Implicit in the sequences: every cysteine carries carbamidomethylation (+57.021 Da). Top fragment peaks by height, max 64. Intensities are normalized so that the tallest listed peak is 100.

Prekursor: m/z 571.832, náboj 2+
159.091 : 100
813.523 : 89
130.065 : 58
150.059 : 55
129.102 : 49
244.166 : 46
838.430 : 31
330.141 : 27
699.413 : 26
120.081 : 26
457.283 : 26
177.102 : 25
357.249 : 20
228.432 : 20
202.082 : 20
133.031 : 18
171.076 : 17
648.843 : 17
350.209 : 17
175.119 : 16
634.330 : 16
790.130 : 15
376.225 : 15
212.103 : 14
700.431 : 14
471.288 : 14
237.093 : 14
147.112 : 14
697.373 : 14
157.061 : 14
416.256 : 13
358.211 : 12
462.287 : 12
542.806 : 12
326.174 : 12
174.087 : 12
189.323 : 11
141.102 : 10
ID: NSQPFLVLPK
Confidence in the match: 98%
Other contenders: n/a
Modified residues: none
Calculated mass: 1141.6495 Da
Share of listed intensity explained: 36%
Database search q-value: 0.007
Source protein: Protein Niban 1 (Niban1, Q9ESN0)
Order not shown by the fragments: N1-S2, P4-V7
Peak labels: 120.081 F immonium, 129.102 y1-H2O, 147.112 y1, 174.087 a2, 202.082 b2, 244.166 y2, 330.141 b3, 357.249 y3, 358.211 int PFL, 457.283 int PFLV, 813.523 y7

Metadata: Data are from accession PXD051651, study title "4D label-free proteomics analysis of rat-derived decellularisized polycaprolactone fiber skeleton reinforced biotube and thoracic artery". The biological source of the sample is Rattus norvegicus. Decellularized scaffolds trypsin-digested; peptides separated on EASY-nLC 1000 nano-UHPLC, NSI ionization, analysed label-free (4D) on Orbitrap Exploris 480. Recorded for this sample: material: decellularized polycaprolactone fiber reinforced biotube. Cleaved with trypsin. Dissociation method: HCD.